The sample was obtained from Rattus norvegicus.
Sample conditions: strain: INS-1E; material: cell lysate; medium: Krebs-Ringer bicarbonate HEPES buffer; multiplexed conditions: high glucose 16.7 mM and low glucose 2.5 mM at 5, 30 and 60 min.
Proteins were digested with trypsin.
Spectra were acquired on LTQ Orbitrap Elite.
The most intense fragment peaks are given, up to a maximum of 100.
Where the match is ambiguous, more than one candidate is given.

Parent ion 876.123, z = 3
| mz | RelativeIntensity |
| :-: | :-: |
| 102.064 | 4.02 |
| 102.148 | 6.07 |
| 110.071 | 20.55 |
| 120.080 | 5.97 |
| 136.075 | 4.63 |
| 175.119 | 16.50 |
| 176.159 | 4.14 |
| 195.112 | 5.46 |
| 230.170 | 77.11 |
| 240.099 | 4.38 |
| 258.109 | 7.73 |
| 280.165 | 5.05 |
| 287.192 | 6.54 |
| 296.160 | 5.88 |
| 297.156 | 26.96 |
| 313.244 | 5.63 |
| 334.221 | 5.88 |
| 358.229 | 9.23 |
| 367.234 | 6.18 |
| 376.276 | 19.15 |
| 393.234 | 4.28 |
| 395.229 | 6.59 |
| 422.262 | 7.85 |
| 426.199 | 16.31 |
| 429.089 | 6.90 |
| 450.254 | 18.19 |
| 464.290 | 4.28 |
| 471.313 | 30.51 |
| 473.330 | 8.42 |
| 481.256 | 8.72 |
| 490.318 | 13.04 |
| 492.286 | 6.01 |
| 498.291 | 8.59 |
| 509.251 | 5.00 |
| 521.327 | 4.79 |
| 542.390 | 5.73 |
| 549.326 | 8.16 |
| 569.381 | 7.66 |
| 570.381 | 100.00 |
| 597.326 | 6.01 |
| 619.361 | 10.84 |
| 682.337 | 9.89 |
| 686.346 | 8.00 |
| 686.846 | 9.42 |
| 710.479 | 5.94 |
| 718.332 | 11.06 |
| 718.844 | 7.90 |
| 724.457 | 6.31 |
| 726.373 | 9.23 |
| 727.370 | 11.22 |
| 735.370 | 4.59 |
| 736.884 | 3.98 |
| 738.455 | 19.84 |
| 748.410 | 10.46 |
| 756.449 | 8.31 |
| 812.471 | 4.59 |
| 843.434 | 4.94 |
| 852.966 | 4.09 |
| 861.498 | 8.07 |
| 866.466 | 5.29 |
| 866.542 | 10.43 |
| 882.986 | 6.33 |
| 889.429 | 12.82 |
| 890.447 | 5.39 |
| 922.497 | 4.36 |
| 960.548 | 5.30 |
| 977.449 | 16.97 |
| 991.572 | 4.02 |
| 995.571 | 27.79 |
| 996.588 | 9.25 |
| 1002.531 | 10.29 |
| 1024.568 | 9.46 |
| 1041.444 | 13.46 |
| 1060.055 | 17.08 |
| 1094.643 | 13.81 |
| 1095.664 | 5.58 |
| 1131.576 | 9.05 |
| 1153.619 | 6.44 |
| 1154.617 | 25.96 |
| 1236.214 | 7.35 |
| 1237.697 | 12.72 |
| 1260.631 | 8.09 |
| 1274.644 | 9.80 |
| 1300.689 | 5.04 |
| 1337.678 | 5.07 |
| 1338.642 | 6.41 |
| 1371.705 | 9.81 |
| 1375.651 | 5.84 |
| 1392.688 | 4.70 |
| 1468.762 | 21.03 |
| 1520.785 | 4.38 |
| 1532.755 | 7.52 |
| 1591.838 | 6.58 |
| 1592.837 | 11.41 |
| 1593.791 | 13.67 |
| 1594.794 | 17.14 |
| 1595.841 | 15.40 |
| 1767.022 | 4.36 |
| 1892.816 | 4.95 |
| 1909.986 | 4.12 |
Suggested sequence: [+229.1629]-GAIVPAQEVPPPTVPM[+15.9949]DYSWAR
Estimated confidence: firm
Mods: a TMT 6/10/11-plex tag on the N-terminus and oxidation on M16 | Calculated monoisotopic mass: 2625.3464 Da | Bonds covered: 10 of 21 | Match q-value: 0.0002 | Species: Rattus norvegicus | Measured neutral mass: 2625.347 Da
Interpreted peaks: 175.119 [y1]; 682.337 [y5]; 1041.444 [y8]; 718.332 [y12++]; 287.192 [b1]; 358.229 [b2]; 471.313 [b3]; 570.381 [b4]; 995.571 [b8]; 1094.643 [b9]; 977.449 [y8-CH4SO]; 542.390 [a4]; 296.160 [internal-PPT]; 297.156 [internal-PAQ]; 395.229 [internal-PPTV]; 426.199 [internal-PAQE]; 136.075 [imm Y]; 230.170 [intact tag]